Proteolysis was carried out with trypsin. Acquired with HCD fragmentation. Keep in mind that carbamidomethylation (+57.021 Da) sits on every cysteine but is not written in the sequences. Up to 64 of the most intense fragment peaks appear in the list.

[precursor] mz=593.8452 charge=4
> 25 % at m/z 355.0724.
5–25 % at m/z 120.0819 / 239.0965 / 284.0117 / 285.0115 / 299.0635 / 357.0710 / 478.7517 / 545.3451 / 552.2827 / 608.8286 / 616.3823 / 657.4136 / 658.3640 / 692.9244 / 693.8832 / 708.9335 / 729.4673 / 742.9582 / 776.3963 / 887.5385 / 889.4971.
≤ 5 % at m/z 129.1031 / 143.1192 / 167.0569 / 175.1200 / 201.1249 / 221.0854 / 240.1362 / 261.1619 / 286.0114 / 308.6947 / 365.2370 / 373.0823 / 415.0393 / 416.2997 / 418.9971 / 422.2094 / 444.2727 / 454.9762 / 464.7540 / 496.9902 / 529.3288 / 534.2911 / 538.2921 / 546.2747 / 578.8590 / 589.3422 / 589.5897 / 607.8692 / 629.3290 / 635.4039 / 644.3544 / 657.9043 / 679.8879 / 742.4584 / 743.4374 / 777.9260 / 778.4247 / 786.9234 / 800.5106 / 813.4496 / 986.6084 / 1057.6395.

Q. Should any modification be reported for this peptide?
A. None.

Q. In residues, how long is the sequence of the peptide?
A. 24 amino acid residues.

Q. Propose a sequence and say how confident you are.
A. GGGRGSGKGELFLVAVSAIAEKLR
Estimated confidence: 99%

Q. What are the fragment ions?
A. 120.08 immonium F; 175.12 y1; 308.69 y5²⁺; 365.24 y6²⁺; 416.30 y3; 422.21 b10²⁺; 444.27 y8²⁺; 478.75 b11²⁺; 529.33 y10²⁺; 545.35 y4; 552.28 b12²⁺; 578.86 y11²⁺; 589.34 prec-H2O⁴⁺; 589.59 prec-NH3⁴⁺; 608.83 b13²⁺; 616.38 y5; 635.40 y12²⁺; 658.36 b14²⁺; 693.88 b15²⁺; 708.93 y13²⁺; 729.47 y6; 777.93 b17-H2O²⁺; 778.42 b17-NH3²⁺; 800.51 y7; 813.45 b18-H2O²⁺; 887.54 y8; 986.61 y9; 1057.64 y10

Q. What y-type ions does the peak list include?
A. y1, y3, y4, y5, y6, y7, y8, y9, y10, y11, y12 and y13.

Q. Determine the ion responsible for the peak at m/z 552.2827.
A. For m/z 552.2827, the assignment is b12²⁺: the first 12 residues (GGGRGSGKGELF), charge 2+.

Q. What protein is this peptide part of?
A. Interleukin-17 receptor D (IL17RD, Q8NFM7), residues 439 to 462.

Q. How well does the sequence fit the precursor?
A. The error is +7.6 ppm relative to the theoretical m/z of 593.8407.